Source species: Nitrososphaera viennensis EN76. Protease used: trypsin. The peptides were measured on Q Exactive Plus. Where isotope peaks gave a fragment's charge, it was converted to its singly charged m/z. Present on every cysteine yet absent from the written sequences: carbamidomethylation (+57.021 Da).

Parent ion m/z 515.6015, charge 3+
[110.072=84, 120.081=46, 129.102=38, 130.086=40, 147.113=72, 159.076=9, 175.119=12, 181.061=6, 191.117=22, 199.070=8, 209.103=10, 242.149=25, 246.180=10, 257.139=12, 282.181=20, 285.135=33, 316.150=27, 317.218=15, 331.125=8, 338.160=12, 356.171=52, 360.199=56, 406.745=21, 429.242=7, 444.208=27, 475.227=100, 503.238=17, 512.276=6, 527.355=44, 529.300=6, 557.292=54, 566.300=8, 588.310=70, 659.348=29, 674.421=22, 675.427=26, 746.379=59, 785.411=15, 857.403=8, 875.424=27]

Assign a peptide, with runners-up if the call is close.
1. IQSDLIESAIDNAR (confidence 0.99)

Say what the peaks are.
- 175.119: y1
- 360.199: y3
- 475.227: y4
- 588.310: y5
- 659.348: y6
- 746.379: y7
- 875.424: y8
- 242.149: b2
- 444.208: b4
- 557.292: b5
- 857.403: y8-H2O
- 529.300: a5
- 159.076: int(SA)
- 316.150: int(SDL)
- 331.125: int(QSD)